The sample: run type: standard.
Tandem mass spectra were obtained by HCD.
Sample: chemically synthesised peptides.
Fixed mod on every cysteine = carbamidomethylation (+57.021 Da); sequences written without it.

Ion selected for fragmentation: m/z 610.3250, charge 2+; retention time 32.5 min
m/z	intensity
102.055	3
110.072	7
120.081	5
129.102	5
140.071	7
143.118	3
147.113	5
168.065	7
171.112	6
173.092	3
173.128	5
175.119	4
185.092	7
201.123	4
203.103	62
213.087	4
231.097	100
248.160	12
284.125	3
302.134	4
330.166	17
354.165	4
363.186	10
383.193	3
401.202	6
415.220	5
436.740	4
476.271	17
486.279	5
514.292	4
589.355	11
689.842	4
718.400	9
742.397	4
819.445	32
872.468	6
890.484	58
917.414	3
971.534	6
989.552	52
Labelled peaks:
y1 +K 147.113
y2 +T 248.160
y3 +D 363.186
y4 +L 476.271
y5 +I 589.355
y6 +E 718.400
y7 +T 819.445
y8 +A 890.484
y9 +V 989.552
b2 +TE 231.097
b3 +V 330.166
b4 +A 401.202
y1-18 129.102
y8-18 872.468
y8-18^2 436.740
y9-18 971.534
y9-18^2 486.279
b2-18 213.087
b4-18 383.193
a2 203.103
internal-VA-28 143.118
internal-VA 171.112
internal-AT 173.092
internal-ATE-18 284.125
internal-ATE 302.134
internal-ATEI 415.220
imm(E) 102.055
Best match: TEVATEILDTK, probability 99%
Precursor error: +0.9 ppm